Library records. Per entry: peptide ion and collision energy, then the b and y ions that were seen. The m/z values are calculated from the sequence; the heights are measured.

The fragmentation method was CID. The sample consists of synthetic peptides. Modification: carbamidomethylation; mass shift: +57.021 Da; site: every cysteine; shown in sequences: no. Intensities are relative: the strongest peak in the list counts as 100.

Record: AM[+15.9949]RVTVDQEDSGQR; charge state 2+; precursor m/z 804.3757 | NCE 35
1) MZ = 447.231 height = 100 ann = y4
2) MZ = 562.258 height = 9 ann = y5
3) MZ = 674.365 height = 18 ann = b6
4) MZ = 789.392 height = 55 ann = b7
5) MZ = 819.359 height = 73 ann = y7
6) MZ = 1161.521 height = 64 ann = b10

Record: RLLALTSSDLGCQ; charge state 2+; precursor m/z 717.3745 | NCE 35
1) MZ = 270.192 height = 4 ann = b2
2) MZ = 307.107 height = 20 ann = y2
3) MZ = 334.726 height = 3 ann = b6^2
4) MZ = 364.129 height = 35 ann = y3
5) MZ = 378.242 height = 1 ann = b7^2
6) MZ = 383.277 height = 25 ann = b3
7) MZ = 421.758 height = 8 ann = b8^2
8) MZ = 454.314 height = 34 ann = b4
9) MZ = 477.213 height = 28 ann = y4
10) MZ = 479.272 height = 5 ann = b9^2
11) MZ = 535.814 height = 20 ann = b10^2
12) MZ = 564.325 height = 8 ann = b11^2
13) MZ = 567.398 height = 97 ann = b5
14) MZ = 592.240 height = 23 ann = y5
15) MZ = 644.340 height = 18 ann = b12^2
16) MZ = 668.445 height = 84 ann = b6
17) MZ = 679.272 height = 33 ann = y6
18) MZ = 755.477 height = 28 ann = b7
19) MZ = 766.304 height = 42 ann = y7
20) MZ = 842.509 height = 29 ann = b8
21) MZ = 867.351 height = 60 ann = y8
22) MZ = 957.536 height = 38 ann = b9
23) MZ = 980.435 height = 26 ann = y9
24) MZ = 1051.472 height = 20 ann = y10
25) MZ = 1070.620 height = 100 ann = b10
26) MZ = 1127.642 height = 37 ann = b11
27) MZ = 1164.557 height = 4 ann = y11
28) MZ = 1287.673 height = 48 ann = b12

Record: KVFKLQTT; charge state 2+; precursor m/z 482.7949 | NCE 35
1) MZ = 221.113 height = 11 ann = y2
2) MZ = 228.171 height = 11 ann = b2
3) MZ = 295.679 height = 4 ann = y5^2
4) MZ = 349.172 height = 7 ann = y3
5) MZ = 375.239 height = 13 ann = b3
6) MZ = 423.266 height = 27 ann = b7^2
7) MZ = 462.256 height = 4 ann = y4
8) MZ = 503.334 height = 9 ann = b4
9) MZ = 590.351 height = 13 ann = y5
10) MZ = 616.418 height = 13 ann = b5
11) MZ = 737.419 height = 100 ann = y6
12) MZ = 744.477 height = 20 ann = b6
13) MZ = 836.488 height = 91 ann = y7
14) MZ = 845.524 height = 4 ann = b7

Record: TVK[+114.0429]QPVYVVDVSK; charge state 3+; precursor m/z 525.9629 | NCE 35
1) MZ = 201.123 height = 14 ann = b2
2) MZ = 286.164 height = 1 ann = b4^2
3) MZ = 323.692 height = 4 ann = y6^2
4) MZ = 333.213 height = 1 ann = y3
5) MZ = 334.690 height = 4 ann = b5^2
6) MZ = 384.224 height = 82 ann = b6^2
7) MZ = 405.224 height = 33 ann = y7^2
8) MZ = 443.261 height = 4 ann = b3
9) MZ = 448.240 height = 6 ann = y4
10) MZ = 454.758 height = 4 ann = y8^2
11) MZ = 465.756 height = 29 ann = b7^2
12) MZ = 503.284 height = 18 ann = y9^2
13) MZ = 515.290 height = 18 ann = b8^2
14) MZ = 547.309 height = 24 ann = y5
15) MZ = 564.824 height = 7 ann = b9^2
16) MZ = 567.314 height = 14 ann = y10^2
17) MZ = 571.320 height = 11 ann = b4
18) MZ = 622.338 height = 4 ann = b10^2
19) MZ = 646.377 height = 26 ann = y6
20) MZ = 668.373 height = 3 ann = b5
21) MZ = 671.872 height = 3 ann = b11^2
22) MZ = 688.383 height = 39 ann = y11^2
23) MZ = 715.388 height = 4 ann = b12^2
24) MZ = 767.441 height = 14 ann = b6
25) MZ = 809.440 height = 100 ann = y7
26) MZ = 930.504 height = 2 ann = b7

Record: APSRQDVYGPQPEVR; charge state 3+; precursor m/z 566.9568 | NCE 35
1) MZ = 175.119 height = 3 ann = y1
2) MZ = 250.645 height = 4 ann = y4^2
3) MZ = 274.187 height = 15 ann = y2
4) MZ = 314.674 height = 2 ann = y5^2
5) MZ = 328.162 height = 9 ann = b6^2
6) MZ = 363.201 height = 65 ann = y6^2
7) MZ = 377.696 height = 14 ann = b7^2
8) MZ = 391.711 height = 51 ann = y7^2
9) MZ = 403.230 height = 2 ann = y3
10) MZ = 412.230 height = 3 ann = b4
11) MZ = 459.227 height = 31 ann = b8^2
12) MZ = 473.243 height = 64 ann = y8^2
13) MZ = 487.738 height = 51 ann = b9^2
14) MZ = 500.283 height = 100 ann = y4
15) MZ = 522.777 height = 11 ann = y9^2
16) MZ = 536.265 height = 15 ann = b10^2
17) MZ = 540.289 height = 12 ann = b5
18) MZ = 580.291 height = 2 ann = y10^2
19) MZ = 600.294 height = 60 ann = b11^2
20) MZ = 628.341 height = 8 ann = y5
21) MZ = 644.320 height = 2 ann = y11^2
22) MZ = 648.820 height = 4 ann = b12^2
23) MZ = 655.316 height = 7 ann = b6
24) MZ = 713.341 height = 20 ann = b13^2
25) MZ = 722.371 height = 3 ann = y12^2
26) MZ = 725.394 height = 54 ann = y6
27) MZ = 754.384 height = 37 ann = b7
28) MZ = 762.876 height = 8 ann = b14^2
29) MZ = 765.887 height = 10 ann = y13^2
30) MZ = 782.416 height = 49 ann = y7
31) MZ = 814.413 height = 3 ann = y14^2
32) MZ = 917.448 height = 36 ann = b8
33) MZ = 945.479 height = 21 ann = y8
34) MZ = 974.469 height = 35 ann = b9
35) MZ = 1199.580 height = 2 ann = b11

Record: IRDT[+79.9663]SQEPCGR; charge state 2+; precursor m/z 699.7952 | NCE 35
1) MZ = 270.192 height = 4 ann = b2
2) MZ = 385.219 height = 27 ann = b3
3) MZ = 392.171 height = 1 ann = y3
4) MZ = 489.224 height = 100 ann = y4
5) MZ = 507.689 height = 1 ann = y8^2
6) MZ = 565.203 height = 2 ann = y9^2
7) MZ = 566.233 height = 18 ann = b4
8) MZ = 584.229 height = 6 ann = b9^2
9) MZ = 618.266 height = 21 ann = y5
10) MZ = 643.253 height = 11 ann = y10^2
11) MZ = 653.265 height = 5 ann = b5
12) MZ = 746.325 height = 6 ann = y6
13) MZ = 781.324 height = 12 ann = b6
14) MZ = 833.357 height = 88 ann = y7
15) MZ = 910.367 height = 57 ann = b7
16) MZ = 1014.371 height = 2 ann = y8
17) MZ = 1129.398 height = 4 ann = y9
18) MZ = 1167.450 height = 2 ann = b9
19) MZ = 1224.471 height = 4 ann = b10